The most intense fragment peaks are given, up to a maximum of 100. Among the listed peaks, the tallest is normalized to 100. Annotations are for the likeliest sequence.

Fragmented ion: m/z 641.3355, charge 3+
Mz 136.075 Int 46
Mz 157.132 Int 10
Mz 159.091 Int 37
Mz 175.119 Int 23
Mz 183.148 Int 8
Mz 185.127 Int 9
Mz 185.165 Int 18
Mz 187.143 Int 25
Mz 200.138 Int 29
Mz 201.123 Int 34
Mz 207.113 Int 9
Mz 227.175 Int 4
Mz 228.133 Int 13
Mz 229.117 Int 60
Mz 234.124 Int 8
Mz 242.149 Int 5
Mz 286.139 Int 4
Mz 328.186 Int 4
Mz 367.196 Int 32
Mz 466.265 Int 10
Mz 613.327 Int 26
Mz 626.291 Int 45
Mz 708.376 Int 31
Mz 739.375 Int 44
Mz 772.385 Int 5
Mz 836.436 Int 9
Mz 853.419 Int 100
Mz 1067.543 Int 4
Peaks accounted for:
367.196 y3 +GYK
466.265 y4 +V
626.291 y5 +C[+57.0215]
739.375 y6 +I
853.419 y7 +N
1067.543 y9 +TI
229.117 b2 +LD
328.186 b3 +V
613.327 b6 +LDG
708.376 b7-H2O
201.123 a2
200.138 int(IN-CO)
228.133 int(IN)
286.139 int(LDG)
136.075 Imm-Y
Candidate sequences:
#1 LDVLDGLETINIC[+57.0215]VGYK	0.99
Modifications: carbamidomethylation on C13
Calculated monoisotopic mass: 1920.9867 Da
Matched intensity: 74%
Backbone bonds with an ion: 9 of 16
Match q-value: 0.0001
Protein match: Adenylosuccinate synthetase (purA, Q88DD8)
Organism: Pseudomonas putida

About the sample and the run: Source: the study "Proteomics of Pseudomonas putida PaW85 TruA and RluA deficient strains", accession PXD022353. Taxonomy: Pseudomonas putida KT2440. Sample conditions: strain: PaW85 (KT2440 isogenic); material: whole cells; genotype: wild type; medium: M9 glucose + casamino acids; time: mid-log phase. The protease here was trypsin. Data acquired on LTQ Orbitrap XL.